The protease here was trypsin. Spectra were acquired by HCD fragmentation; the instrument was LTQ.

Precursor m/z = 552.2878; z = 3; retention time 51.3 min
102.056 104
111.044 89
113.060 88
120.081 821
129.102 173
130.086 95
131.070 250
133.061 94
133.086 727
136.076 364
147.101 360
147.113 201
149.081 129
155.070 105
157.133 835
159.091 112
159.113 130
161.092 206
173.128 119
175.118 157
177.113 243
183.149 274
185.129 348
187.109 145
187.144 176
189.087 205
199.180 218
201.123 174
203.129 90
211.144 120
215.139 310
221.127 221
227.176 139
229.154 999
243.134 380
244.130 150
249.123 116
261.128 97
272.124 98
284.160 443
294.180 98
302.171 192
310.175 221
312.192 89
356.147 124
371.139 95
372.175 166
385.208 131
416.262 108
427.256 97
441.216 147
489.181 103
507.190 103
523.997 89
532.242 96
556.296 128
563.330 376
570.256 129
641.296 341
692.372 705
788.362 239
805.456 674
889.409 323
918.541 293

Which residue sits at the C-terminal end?
The residue is lysine (K).

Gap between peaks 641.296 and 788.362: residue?
That is a gap of 147.066, so it matches phenylalanine (F) (residue mass 147.068).

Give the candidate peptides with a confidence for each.
AILEEPITFAEMYK, probability 0.99

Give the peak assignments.
102.056 (immonium E), 120.081 (immonium F), 129.102 (y1-H2O), 130.086 (y1-NH3), 136.076 (immonium Y), 147.113 (y1), 157.133 (a2), 185.129 (b2), 294.180 (internal PIT-H2O), 310.175 (y2), 312.192 (internal PIT), 356.147 (internal EEP), 372.175 (internal LEE), 427.256 (b4), 441.216 (y3), 556.296 (b5), 570.256 (y4), 641.296 (y5), 788.362 (y6), 889.409 (y7)

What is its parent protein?
Naringenin,2-oxoglutarate 3-dioxygenase (F3H, Q9S818), residues 311 to 324 (shared; other genes: 3).